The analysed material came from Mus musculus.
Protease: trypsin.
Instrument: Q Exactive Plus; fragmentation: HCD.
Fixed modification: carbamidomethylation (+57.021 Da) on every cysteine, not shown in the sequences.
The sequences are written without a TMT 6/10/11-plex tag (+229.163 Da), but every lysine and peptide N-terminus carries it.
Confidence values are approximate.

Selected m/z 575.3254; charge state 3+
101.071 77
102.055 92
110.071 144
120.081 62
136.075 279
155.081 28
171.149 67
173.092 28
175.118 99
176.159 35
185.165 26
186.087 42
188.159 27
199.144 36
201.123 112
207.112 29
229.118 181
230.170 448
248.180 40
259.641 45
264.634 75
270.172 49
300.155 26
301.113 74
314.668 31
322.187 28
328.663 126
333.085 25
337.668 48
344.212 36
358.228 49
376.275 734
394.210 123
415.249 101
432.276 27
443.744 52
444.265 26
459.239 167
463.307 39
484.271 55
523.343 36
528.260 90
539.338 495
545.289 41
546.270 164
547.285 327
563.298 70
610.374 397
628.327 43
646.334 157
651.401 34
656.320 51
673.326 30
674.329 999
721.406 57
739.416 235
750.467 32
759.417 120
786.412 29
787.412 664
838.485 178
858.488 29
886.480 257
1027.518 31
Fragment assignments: y1 376.275, y2 539.338, y2^2 270.172, y3 610.374, y4 739.416, y5 838.485, b1 344.212, b2 459.239, b3 546.270, b4 674.329, b5 787.412, b6 886.480, y4-H2O 721.406, b3-H2O 528.260, b4-H2O 656.320, a4 646.334, a5 759.417, a6 858.488, internal-VV-CO 171.149, internal-VV 199.144, internal-VE-CO 201.123, internal-VE 229.118, internal-VEA 300.155, Q immonium 101.071, E immonium 102.055, Y immonium 136.075, intact tag 230.170
Proposed peptide: NDSQLVVEAYK
How sure: 99%
Alternatives: n/a
Modifications: only the fixed ones; Formula: C71[13C]8H128N16[15N]2O24; Precursor error: -0.8 ppm; Explained intensity: 74%; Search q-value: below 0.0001; Order taken from the database: none